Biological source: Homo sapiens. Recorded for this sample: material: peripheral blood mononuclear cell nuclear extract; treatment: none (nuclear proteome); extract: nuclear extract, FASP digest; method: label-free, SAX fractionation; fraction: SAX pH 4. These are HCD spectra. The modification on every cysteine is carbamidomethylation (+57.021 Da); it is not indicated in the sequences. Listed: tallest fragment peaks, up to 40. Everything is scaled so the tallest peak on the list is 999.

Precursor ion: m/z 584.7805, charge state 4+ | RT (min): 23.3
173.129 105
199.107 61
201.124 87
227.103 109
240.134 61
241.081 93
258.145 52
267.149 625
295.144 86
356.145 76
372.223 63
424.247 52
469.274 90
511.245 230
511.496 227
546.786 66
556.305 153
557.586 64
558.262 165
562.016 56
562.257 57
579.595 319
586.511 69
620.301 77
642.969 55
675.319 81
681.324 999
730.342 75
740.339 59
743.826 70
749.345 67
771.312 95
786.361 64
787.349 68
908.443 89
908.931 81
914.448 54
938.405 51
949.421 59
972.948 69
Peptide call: FFPEEKEEEKEKDDSPPQK, near certain
Theoretical neutral mass: 2335.0856 Da
Mass error: +3.1 ppm
Bonds covered: 9 of 18
Taxon: Homo sapiens
Measured neutral mass: 2335.093 Da
Order taken from the database: E5-E11, P17-K19
Labelled peaks:
int PE-CO 199.107
int PE 227.103
y2-NH3 258.145
a2 267.149
b2 295.144
int PEE 356.145
y3 372.223
y4 469.274
y17++++ 511.245
y17++++ isotope 511.496
y5 556.305
y17+++ 681.324
y18+++ 730.342
y7 786.361
y15++ 908.443
y8 914.448
y16++ 972.948